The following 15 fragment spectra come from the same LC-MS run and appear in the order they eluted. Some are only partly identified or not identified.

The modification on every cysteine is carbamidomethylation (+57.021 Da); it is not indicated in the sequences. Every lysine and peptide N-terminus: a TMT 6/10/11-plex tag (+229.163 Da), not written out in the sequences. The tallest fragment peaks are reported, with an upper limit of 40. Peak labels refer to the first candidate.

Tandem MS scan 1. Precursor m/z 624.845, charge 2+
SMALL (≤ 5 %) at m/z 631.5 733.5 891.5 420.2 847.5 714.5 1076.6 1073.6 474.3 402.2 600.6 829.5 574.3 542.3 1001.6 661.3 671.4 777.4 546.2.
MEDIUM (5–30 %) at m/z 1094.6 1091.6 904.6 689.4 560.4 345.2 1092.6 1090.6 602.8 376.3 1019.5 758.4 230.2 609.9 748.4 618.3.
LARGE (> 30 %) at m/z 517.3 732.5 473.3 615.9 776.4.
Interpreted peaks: 376.3 -> y1 +K, 473.3 -> y2 +P, 345.2 -> y4^2 +ES, 776.4 -> y5 +S, 891.5 -> y6 +D, 661.3 -> a4, 748.4 -> a5, 560.4 -> y3 or b3, 689.4 -> y4 or b4, 758.4 -> b5-18 or y5-18, 615.9 -> prec-18^2, 474.3 -> y2 isotope, 777.4 -> y5 isotope
Match: QDSESPK
Probability: 95%
Chemical formula: C47[13C]8H91N11[15N]2O19 | Bonds covered: 5 of 6 | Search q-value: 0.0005 | Protein: Zinc finger protein 800 (ZNF800, Q2TB10) | Taxon: Homo sapiens | Precursor neutral mass: 1247.675 Da | Order not shown by the fragments: E4-S5

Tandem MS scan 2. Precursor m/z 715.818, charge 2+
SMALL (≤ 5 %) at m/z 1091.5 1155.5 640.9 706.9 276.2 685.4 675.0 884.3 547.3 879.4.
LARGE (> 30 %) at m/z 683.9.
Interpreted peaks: 276.2 -> y2 +TR, 547.3 -> b3 +GME, 879.4 -> b6 +TCA, 1155.5 -> b8 +M[Oxidation]E, 706.9 -> prec-18^2
Match: GMETCAM[Oxidation]ETR
Probability: 90%
Chemical formula: C52[13C]4H96N15[15N]O21S3 | Bonds covered: 3 of 9 | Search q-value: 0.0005 | Protein: Cleavage stimulation factor subunit 2 tau variant (CSTF2T, Q9H0L4) | Taxon: Homo sapiens | Precursor neutral mass: 1429.621 Da | Order not shown by the fragments: G1-E3, T4-A6, M7-E8, T9-R10

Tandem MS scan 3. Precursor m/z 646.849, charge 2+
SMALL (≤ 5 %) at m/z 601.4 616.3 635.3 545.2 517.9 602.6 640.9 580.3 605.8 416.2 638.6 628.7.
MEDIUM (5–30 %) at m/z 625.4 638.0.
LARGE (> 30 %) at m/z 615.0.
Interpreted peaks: 601.4 -> y4, 638.0 -> prec-18^2
Match: GEEM[Oxidation]PAGK
Probability: 90%
Chemical formula: C49[13C]8H95N11[15N]2O18S | Bonds covered: 1 of 7 | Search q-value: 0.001 | Protein: RNA exonuclease 4 (REXO4, Q9GZR2) | Taxon: Homo sapiens | Precursor neutral mass: 1291.683 Da | Order not shown by the fragments: G1-M4, P5-K8

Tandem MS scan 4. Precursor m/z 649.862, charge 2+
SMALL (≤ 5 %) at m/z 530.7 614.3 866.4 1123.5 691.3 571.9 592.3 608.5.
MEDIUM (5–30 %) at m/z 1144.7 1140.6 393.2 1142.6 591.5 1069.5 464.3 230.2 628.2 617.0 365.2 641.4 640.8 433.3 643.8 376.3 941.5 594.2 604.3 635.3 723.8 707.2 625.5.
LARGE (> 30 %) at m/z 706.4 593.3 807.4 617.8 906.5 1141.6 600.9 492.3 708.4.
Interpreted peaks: 376.3 -> y1 +K, 433.3 -> y2 +G, 593.3 -> y3 +C, 708.4 -> y4 +D, 807.4 -> y5 +V, 906.5 -> y6 +V, 393.2 -> b1 +Y, 492.3 -> b2 +V, 591.5 -> b3 +V, 706.4 -> b4 +D, 866.4 -> b5 +C, 691.3 -> y4-17, 365.2 -> a1, 464.3 -> a2, 640.8 -> prec-18^2, 594.2 -> y3 isotope, 707.2 -> b4 isotope
Match: YVVDCGK
Probability: 99%
Chemical formula: C52[13C]8H97N11[15N]2O16S | Bonds covered: 6 of 6 | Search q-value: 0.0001 | Protein: Probable ATP-dependent RNA helicase DHX37 (DHX37, Q8IY37) | Taxon: Homo sapiens | Precursor neutral mass: 1297.709 Da | Order not shown by the fragments: none

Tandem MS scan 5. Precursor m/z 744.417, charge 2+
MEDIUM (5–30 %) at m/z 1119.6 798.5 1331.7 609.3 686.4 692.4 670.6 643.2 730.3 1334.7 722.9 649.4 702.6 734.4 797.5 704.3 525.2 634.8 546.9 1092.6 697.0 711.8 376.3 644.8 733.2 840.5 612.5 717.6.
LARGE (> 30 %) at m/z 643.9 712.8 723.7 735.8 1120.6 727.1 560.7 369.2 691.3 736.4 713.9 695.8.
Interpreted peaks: 369.2 -> y4, 797.5 -> y6 +KA, 691.3 -> b4, 1119.6 -> b6 +KA, 560.7 -> b6^2, 735.8 -> prec-18^2, 736.4 -> prec-17^2
Match: NMTDKAPPGV
Probability: 90%
Chemical formula: C59[13C]8H112N14[15N]2O19S | Bonds covered: 2 of 9 | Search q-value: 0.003 | Protein: Calcium/calmodulin-dependent protein kinase II inhibitor 1 (CAMK2N1, Q7Z7J9) | Taxon: Homo sapiens | Precursor neutral mass: 1486.819 Da | Order not shown by the fragments: N1-D4, K5-A6, P7-V10

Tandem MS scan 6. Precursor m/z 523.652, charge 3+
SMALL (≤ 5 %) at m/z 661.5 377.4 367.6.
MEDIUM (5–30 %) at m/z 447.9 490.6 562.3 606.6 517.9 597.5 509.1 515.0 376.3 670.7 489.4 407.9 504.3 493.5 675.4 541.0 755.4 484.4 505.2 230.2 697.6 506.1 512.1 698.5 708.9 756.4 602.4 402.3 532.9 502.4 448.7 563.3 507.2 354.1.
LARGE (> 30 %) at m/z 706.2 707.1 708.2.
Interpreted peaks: 376.3 -> y1 +K, 562.3 -> y3 +GE, 675.4 -> y4 +L, 447.9 -> b3^2 +KFC, 504.3 -> b4^2 +L, 532.9 -> b5^2 +G, 597.5 -> b6^2 +E, 706.2 -> a2, 517.9 -> prec-18^3, 377.4 -> y1 isotope, 563.3 -> y3 isotope
Match: KFCLGEK
Probability: 99%
Chemical formula: C63[13C]12H124N13[15N]3O17S | Bonds covered: 4 of 6 | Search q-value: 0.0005 | Protein: Gem-associated protein 2 (GEMIN2, O14893) | Taxon: Homo sapiens | Precursor neutral mass: 1567.934 Da | Order not shown by the fragments: K1-C3

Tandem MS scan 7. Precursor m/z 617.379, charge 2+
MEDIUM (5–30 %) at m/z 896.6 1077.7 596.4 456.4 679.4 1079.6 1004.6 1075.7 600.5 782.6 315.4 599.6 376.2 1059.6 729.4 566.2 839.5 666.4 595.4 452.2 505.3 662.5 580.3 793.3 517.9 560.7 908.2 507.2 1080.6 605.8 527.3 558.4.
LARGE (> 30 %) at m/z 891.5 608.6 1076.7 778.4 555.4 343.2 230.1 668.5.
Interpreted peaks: 452.2 -> y4, 566.2 -> y5 +N, 679.4 -> y6 +L, 778.4 -> y7 +V, 891.5 -> y8 +L, 343.2 -> b1 +I, 456.4 -> b2 +L, 555.4 -> b3 +V, 668.5 -> b4 +L, 782.6 -> b5 +N, 839.5 -> b6 +G, 896.6 -> b7 +G, 1059.6 -> b8 +Y, 315.4 -> a1, 527.3 -> a3, 608.6 -> prec-18^2
Match: ILVLNGGYR
Probability: 99%
Chemical formula: C54[13C]4H97N14[15N]O14 | Bonds covered: 8 of 8 | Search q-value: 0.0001 | Protein: DNA/RNA-binding protein KIN17 (KIN, O60870) | Taxon: Homo sapiens | Precursor neutral mass: 1232.743 Da | Order not shown by the fragments: none

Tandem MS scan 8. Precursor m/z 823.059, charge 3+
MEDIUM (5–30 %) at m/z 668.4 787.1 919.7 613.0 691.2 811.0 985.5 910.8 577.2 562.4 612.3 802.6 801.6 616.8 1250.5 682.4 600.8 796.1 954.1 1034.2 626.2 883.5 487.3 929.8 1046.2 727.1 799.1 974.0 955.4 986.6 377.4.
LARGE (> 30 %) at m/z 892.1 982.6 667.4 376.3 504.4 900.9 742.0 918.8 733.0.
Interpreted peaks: 376.3 -> y1 +K, 504.4 -> y2 +Q, 667.4 -> y3 +Y, 985.5 -> y6 +CSA, 1250.5 -> b9, 626.2 -> b9^2, 742.0 -> b11^2 +MT, 900.9 -> b14^2 +CSA, 982.6 -> b15^2 +Y, 487.3 -> y2-17, 616.8 -> b9-18^2, 733.0 -> b11-18^2, 892.1 -> b14-18^2, 691.2 -> y9^2 or b10^2, 1046.2 -> y16-18^2 or b16^2, 377.4 -> y1 isotope, 668.4 -> y3 isotope, 986.6 -> y6 isotope
Match: EWEGPATSYMTCSAYQK
Probability: 90%
Chemical formula: C103[13C]8H165N23[15N]2O34S2 | Bonds covered: 5 of 16 | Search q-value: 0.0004 | Protein: SH3 and PX domain-containing protein 2A (SH3PXD2A, Q5TCZ1) | Taxon: Homo sapiens | Precursor neutral mass: 2466.155 Da | Order not shown by the fragments: E1-Y9, M10-T11, C12-A14

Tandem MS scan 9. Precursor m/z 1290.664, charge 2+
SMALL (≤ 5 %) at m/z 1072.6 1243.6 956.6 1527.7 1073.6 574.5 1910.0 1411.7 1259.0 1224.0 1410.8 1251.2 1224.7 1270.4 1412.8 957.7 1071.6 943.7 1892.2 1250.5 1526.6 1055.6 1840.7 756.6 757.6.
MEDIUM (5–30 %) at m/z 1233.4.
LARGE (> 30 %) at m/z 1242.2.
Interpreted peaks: 574.5 -> y3 +PTK, 1072.6 -> b7, 756.6 -> y5-98, 956.6 -> y7-98, 1071.6 -> y8-98, 1410.8 -> y11-98, 957.7 -> y7-98 isotope, 1073.6 -> b7 isotope
Match: QEQINTEPLEDTVLS[Phospho]PTK
Probability: 80%
Other contenders: none of these (confidence 20%)
Precursor neutral mass: 2579.313 Da

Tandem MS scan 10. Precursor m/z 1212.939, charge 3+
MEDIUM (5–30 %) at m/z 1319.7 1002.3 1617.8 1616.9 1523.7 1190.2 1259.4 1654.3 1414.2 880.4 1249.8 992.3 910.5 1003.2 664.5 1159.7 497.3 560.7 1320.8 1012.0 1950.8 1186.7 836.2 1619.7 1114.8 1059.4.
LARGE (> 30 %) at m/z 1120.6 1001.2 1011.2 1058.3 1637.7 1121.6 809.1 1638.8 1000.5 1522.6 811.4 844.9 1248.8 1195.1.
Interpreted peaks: 664.5 -> y4, 811.4 -> y5 +F, 910.5 -> y6 +V, 1120.6 -> y8 +PL, 560.7 -> y8^2, 1248.8 -> y9 +Q, 1319.7 -> y10 +A, 1616.9 -> y13 +PSL, 809.1 -> y13^2, 1000.5 -> y17^2, 1058.3 -> y18^2 +D, 1114.8 -> y19^2 +L, 1522.6 -> b12, 1637.7 -> b13 +D, 1011.2 -> b17^2, 1159.7 -> b20^2 +PSL, 1195.1 -> b21^2 +A, 497.3 -> b3-18, 1619.7 -> b13-18, 1121.6 -> y8 isotope, 1249.8 -> y9 isotope, 1320.8 -> y10 isotope, 1523.7 -> b12 isotope, 1617.8 -> y13 isotope, 1638.8 -> b13 isotope
Match: TPSTM[Oxidation]ENDSSNLDPSQAPSLAQPLVFSNSK
Probability: 90%
Chemical formula: C149[13C]8H252N38[15N]2O56S | Bonds covered: 10 of 29 | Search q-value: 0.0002 | Protein: Ubiquitin-associated protein 2-like (UBAP2L, Q14157) | Taxon: Homo sapiens | Precursor neutral mass: 3635.795 Da | Order not shown by the fragments: T1-N11, P14-A17, P18-L20, P23-L24, S27-K30

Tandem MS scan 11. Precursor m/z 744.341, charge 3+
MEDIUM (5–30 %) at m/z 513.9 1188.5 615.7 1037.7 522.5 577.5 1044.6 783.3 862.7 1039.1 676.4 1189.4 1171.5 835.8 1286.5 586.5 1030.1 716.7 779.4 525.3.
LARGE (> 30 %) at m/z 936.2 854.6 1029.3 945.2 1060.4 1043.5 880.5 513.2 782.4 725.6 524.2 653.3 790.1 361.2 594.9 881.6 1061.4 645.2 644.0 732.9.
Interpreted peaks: 361.2 -> y2 +WR, 524.2 -> y3 +Y, 653.3 -> y4 +E, 782.4 -> y5 +E, 1060.4 -> y7 +DY, 1188.5 -> y8 +Q, 594.9 -> y8^2, 676.4 -> y9^2 +Y, 945.2 -> y14^2, 779.4 -> b5, 880.5 -> b6 +T, 1043.5 -> b7 +Y, 522.5 -> b7^2, 586.5 -> b8^2 +Q, 644.0 -> b9^2 +D, 725.6 -> b10^2 +Y, 790.1 -> b11^2 +E, 854.6 -> b12^2 +E, 936.2 -> b13^2 +Y, 1029.3 -> b14^2 +W, 577.5 -> b8-18^2 or b3, 1171.5 -> b8 or y8-17, 525.3 -> y3 isotope, 783.3 -> y5 isotope, 881.6 -> b6 isotope, 1044.6 -> b7 isotope, 1061.4 -> y7 isotope, 1189.4 -> y8 isotope
Match: LSFSDTYQDYEEYWR
Probability: 99%
Chemical formula: C100[13C]4H140N21[15N]O33 | Bonds covered: 11 of 14 | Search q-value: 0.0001 | Protein: Probable ATP-dependent RNA helicase DDX20 (DDX20, Q9UHI6) | Taxon: Homo sapiens | Precursor neutral mass: 2230.001 Da | Order not shown by the fragments: S2-D5

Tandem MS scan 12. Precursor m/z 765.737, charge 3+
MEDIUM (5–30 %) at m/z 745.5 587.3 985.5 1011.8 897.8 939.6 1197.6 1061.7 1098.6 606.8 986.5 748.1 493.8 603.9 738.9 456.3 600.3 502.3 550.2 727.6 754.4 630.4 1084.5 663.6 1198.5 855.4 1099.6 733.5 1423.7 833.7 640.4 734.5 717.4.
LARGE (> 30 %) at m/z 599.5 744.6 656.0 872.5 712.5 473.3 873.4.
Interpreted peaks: 502.3 -> y4, 630.4 -> y5 +Q, 872.5 -> y7 +QN, 985.5 -> y8 +I, 1098.6 -> y9 +L, 1084.5 -> b7, 1197.6 -> b8 +I, 599.5 -> b8^2, 656.0 -> b9^2 +L, 1423.7 -> b10 +I, 712.5 -> b10^2, 833.7 -> b12^2 +QN, 897.8 -> b13^2 +Q, 855.4 -> y7-17, 727.6 -> b11-98^2, 493.8 -> y8^2 or b7-98^2, 550.2 -> y9^2 or b8-98^2, 606.8 -> b9-98^2 or y10^2, 663.6 -> y11^2 or b10-98^2, 744.6 -> y6 or b4, 1011.8 -> b15^2 or b16-98^2, 733.5 -> prec-98^3, 873.4 -> y7 isotope, 1198.5 -> b8 isotope
Match: LSFS[Phospho]PENILIQNQDIVR
Probability: 85%
Other contenders: LS[Phospho]FSPENILIQNQDIVR (confidence 15%)
Chemical formula: C96[13C]4H165N25[15N]O33P | Bonds covered: 6 of 16 | Protein: Little elongation complex subunit 1 (ICE1, Q9Y2F5) | Taxon: Homo sapiens | Precursor neutral mass: 2294.189 Da | Order not shown by the fragments: L1-N7, Q11-N12, D14-R17

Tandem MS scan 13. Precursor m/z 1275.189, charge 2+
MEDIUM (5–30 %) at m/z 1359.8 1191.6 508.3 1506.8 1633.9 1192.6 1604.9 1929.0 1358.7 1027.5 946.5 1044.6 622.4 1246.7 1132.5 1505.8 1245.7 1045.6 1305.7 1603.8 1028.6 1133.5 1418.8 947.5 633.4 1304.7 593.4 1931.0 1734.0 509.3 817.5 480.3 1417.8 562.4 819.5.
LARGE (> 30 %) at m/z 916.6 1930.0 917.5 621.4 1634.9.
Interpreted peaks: 562.4 -> y2 +WK, 633.4 -> y3 +A, 819.5 -> y5 +GE, 916.6 -> y6 +P, 1044.6 -> y7 +Q, 1191.6 -> y8 +F, 1304.7 -> y9 +L, 1417.8 -> y10 +L, 1603.8 -> y12 +GE, 1929.0 -> y15 +PVE, 508.3 -> b2 +DY, 621.4 -> b3 +I, 817.5 -> b5 +PV, 946.5 -> b6 +E, 1132.5 -> b8 +GE, 1245.7 -> b9 +L, 1358.7 -> b10 +L, 1505.8 -> b11 +F, 1633.9 -> b12 +Q, 1027.5 -> y7-17, 480.3 -> a2, 593.4 -> a3, 509.3 -> b2 isotope, 622.4 -> b3 isotope, 917.5 -> y6 isotope, 947.5 -> b6 isotope, 1028.6 -> y7-17 isotope, 1045.6 -> y7 isotope, 1133.5 -> b8 isotope, 1192.6 -> y8 isotope
Match: DYIPVEGELLFQPGEAWK
Probability: 99%
Chemical formula: C115[13C]8H183N23[15N]2O33 | Bonds covered: 12 of 17 | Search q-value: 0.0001 | Protein: Integrin beta-4 (ITGB4, P16144) | Taxon: Homo sapiens | Precursor neutral mass: 2548.363 Da | Order not shown by the fragments: D1-Y2, P4-V5, G7-E8, G14-E15, W17-K18

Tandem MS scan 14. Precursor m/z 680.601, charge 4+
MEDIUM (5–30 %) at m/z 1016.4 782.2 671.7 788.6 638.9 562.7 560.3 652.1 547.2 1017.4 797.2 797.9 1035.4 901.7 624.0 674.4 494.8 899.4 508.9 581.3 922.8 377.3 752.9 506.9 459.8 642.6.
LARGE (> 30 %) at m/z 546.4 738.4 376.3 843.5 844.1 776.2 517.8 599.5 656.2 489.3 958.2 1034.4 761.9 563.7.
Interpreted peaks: 376.3 -> y1 +K, 489.3 -> y2 +L, 546.4 -> y3 +G, 674.4 -> y4 +Q, 599.5 -> y9^2, 843.5 -> y13^2, 922.8 -> y15^2 +GT, 1034.4 -> b7, 761.9 -> b11^2, 1016.4 -> b7-18, 752.9 -> b11-18^2, 788.6 -> b12-18^2, 901.7 -> b14-18^2, 958.2 -> b15-18^2, 797.2 -> b13-98^2 or b12^2, 377.3 -> y1 isotope, 547.2 -> y3 isotope, 1017.4 -> b7-18 isotope, 1035.4 -> b7 isotope
Match: AS[Phospho]TFCGTPDYIAPEILQGLK
Probability: 55%
Other contenders: AST[Phospho]FCGTPDYIAPEILQGLK (confidence 25%); ASTFCGT[Phospho]PDYIAPEILQGLK (confidence 10%)
Protein: Protein kinase C delta type (PRKCD, Q05655) | Taxon: Homo sapiens | Precursor neutral mass: 2718.375 Da

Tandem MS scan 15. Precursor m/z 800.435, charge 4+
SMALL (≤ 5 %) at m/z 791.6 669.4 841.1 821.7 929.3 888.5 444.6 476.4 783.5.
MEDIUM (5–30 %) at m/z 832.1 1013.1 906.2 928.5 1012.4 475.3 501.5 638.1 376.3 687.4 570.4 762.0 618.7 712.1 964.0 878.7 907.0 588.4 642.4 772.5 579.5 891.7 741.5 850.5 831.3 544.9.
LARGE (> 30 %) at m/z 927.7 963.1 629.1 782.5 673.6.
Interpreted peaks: 850.5 -> y14^2, 927.7 -> y16^2 +PG, 618.7 -> y16^3, 963.1 -> y17^2 +A, 1012.4 -> y18^2 +V, 741.5 -> b5, 888.5 -> b6 +F, 501.5 -> b7^2 +I, 638.1 -> b10^2 +SSV, 673.6 -> b11^2 +A
Match: LDLGIFISSVAPGGPADLDGCLKPGDR
Probability: 90%
Chemical formula: C136[13C]8H234N34[15N]2O43S | Bonds covered: 7 of 26 | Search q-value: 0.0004 | Protein: Tyrosine-protein phosphatase non-receptor type 13 (PTPN13, Q12923) | Taxon: Homo sapiens | Precursor neutral mass: 3197.711 Da | Order not shown by the fragments: L1-I5, P12-G13, G14-R27

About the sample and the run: The sample comes from Homo sapiens. The digesting enzyme was trypsin. Spectra from Orbitrap Fusion Lumos, fragmentation method CID. Fragments were measured at unit resolution, so match them within 0.5 m/z.